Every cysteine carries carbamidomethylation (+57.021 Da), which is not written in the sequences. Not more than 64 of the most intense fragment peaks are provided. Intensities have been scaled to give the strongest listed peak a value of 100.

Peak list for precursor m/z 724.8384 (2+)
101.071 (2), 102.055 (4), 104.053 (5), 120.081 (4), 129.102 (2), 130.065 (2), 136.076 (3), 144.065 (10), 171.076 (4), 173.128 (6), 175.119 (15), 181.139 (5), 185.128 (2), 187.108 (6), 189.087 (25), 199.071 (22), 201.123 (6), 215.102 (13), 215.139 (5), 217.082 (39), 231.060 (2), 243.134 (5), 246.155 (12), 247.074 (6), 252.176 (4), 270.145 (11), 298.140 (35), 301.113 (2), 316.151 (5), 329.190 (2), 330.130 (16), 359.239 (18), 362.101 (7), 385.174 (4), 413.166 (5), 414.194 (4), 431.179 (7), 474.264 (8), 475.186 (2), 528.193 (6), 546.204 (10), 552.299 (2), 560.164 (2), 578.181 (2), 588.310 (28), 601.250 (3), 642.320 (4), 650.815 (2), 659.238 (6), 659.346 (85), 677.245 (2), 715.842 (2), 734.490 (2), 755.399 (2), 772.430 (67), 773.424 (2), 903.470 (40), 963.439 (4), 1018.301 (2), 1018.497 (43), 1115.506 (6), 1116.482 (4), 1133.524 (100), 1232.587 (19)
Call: DTVDDMLANDIAR
Chance of being right: 0.99
Alternatives: none
Mods: none; Elemental formula: C58H97N17O24S; Calculated mass: 1447.6613 Da; Error: +0.6 ppm; Bond coverage: 11 of 12; Protein match: EH domain-containing protein 1 (EHD1, Q9H4M9); Position in protein: 380-392; Species: Homo sapiens; Observed mass: 1447.662 Da; Stretches of unproven order: D1-T2
Annotation: {"104.053": "imm(M)", "173.128": "internal TV-CO", "175.119": "y1", "185.128": "internal LA", "187.108": "internal VD-CO", "189.087": "a2", "199.071": "b2-H2O", "201.123": "internal TV", "215.102": "internal VD", "217.082": "b2", "231.060": "internal DD", "246.155": "y2", "247.074": "internal DM", "298.140": "b3-H2O", "301.113": "internal AND", "316.151": "b3", "330.130": "internal VDD", "359.239": "y3", "362.101": "internal DDM", "413.166": "b4-H2O", "431.179": "b4", "474.264": "y4", "475.186": "internal DDML", "528.193": "b5-H2O", "546.204": "b5", "588.310": "y5", "642.320": "y6-NH3", "659.238": "b6-H2O", "659.346": "y6", "677.245": "b6", "755.399": "y7-NH3", "772.430": "y7", "903.470": "y8", "1018.497": "y9", "1115.506": "y10-H2O", "1133.524": "y10", "1232.587": "y11"}

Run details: Origin (species): Homo sapiens. Precursors were fragmented using HCD.